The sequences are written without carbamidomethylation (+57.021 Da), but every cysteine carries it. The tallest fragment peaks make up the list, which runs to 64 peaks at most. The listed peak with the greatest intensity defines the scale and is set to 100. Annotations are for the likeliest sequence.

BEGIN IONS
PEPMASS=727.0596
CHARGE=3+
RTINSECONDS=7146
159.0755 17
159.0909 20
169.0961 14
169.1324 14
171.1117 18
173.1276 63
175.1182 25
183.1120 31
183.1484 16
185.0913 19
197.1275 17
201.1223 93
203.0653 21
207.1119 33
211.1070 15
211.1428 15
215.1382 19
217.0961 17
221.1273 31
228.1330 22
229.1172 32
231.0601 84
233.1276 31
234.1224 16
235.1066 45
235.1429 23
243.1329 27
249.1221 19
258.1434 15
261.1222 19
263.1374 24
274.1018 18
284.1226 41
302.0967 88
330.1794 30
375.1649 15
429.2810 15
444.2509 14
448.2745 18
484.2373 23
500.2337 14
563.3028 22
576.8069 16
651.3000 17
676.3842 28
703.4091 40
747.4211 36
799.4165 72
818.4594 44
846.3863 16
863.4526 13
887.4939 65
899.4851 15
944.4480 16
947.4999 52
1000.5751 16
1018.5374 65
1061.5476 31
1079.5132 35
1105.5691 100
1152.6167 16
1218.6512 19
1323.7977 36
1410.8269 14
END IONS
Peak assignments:
mz,ion
703.4091,y6
887.4939,y8
444.2509,y8(2+)
1000.5751,y9
1323.7977,y12
1410.8269,y13
231.0601,b2
302.0967,b3
203.0653,a2
274.1018,a3
284.1226,internal PAD
484.2373,internal PADLS
First choice: DDAAPADLSPILLPSPPAYKK
Confidence in the match: 0.90
Modifications: none; Monoisotopic mass: 2178.1572 Da; Share of listed intensity explained: 24%; Cleavages seen: 7 of 20; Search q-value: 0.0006; Species: Sparus aurata

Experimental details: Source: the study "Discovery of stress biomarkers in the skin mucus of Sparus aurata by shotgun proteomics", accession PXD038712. In terms of species, the sample is from Sparus aurata. Experimental condition: material: skin mucus; treatment: hypoxia. Peptides were produced with trypsin as the protease. Instrument of acquisition: Q Exactive.